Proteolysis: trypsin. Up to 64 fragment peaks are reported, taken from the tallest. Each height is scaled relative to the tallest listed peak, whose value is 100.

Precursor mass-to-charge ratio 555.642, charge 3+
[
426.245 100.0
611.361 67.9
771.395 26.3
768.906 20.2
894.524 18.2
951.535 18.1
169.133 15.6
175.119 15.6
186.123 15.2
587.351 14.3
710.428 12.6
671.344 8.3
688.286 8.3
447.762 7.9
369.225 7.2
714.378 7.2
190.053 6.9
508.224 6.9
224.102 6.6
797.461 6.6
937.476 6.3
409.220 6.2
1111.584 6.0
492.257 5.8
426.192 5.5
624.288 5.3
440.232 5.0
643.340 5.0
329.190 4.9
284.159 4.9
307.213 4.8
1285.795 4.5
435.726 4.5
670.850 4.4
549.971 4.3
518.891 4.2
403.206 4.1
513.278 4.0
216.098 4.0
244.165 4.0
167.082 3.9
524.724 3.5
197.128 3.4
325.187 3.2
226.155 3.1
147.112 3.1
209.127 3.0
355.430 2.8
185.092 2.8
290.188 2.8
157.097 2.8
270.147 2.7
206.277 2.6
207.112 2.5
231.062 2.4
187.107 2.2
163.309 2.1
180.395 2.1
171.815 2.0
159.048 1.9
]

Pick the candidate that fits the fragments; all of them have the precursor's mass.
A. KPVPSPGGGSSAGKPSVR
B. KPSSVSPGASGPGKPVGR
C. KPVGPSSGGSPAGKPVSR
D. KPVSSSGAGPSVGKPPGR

Result: D, KPVSSSGAGPSVGKPPGR.

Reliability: 0.99
Assignments: int VG = 157.10; int PS-H2O = 167.08; int PV-CO = 169.13; y1 = 175.12; int PS = 185.09; int GK = 186.12; int VS = 187.11; int PV = 197.13; b2-NH3 = 209.13; int SGA = 216.10; b2 = 226.16; int PVS = 284.16; b3-H2O = 307.21; y3 = 329.19; y4-NH3 = 409.22; y4 = 426.25; y9++ = 447.76; parent-NH3+++ = 549.97; y6 = 611.36; b7 = 643.34; y15++ = 670.85; y7 = 710.43; b8 = 714.38; y17++ = 768.91; b9 = 771.40; y8 = 797.46; y9 = 894.52; b11-H2O = 937.48; y10 = 951.54; b13 = 1111.58